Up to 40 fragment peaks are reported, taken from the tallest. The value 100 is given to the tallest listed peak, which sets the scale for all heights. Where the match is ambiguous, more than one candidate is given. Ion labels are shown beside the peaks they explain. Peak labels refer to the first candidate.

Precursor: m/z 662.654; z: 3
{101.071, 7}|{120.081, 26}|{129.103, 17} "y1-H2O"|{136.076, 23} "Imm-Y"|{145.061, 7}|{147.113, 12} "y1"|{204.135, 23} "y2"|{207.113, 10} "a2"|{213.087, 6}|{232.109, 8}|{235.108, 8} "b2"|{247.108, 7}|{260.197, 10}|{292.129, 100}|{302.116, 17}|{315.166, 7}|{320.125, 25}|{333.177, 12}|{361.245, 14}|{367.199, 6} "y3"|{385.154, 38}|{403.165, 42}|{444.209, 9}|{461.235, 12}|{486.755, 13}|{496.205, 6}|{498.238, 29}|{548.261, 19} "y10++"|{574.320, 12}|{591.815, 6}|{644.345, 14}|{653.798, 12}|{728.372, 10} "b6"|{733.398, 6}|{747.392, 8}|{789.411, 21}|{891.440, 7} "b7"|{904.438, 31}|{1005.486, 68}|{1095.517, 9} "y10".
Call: AYVKEHYPN(deam)GVC(cam)TVYGK (confidence 0.80)
Measured neutral mass: 1984.940 Da

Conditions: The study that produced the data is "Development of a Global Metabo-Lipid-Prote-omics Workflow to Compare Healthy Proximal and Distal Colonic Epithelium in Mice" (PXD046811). Sample organism: Mus musculus. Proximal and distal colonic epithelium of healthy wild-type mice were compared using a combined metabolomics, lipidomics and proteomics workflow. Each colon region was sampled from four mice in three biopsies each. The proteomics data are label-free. Experimental condition: genotype: wild type; health: healthy. The peptides come from proteins digested with trypsin. The measurements used Q Exactive HF-X as the mass spectrometer and HCD for fragmentation.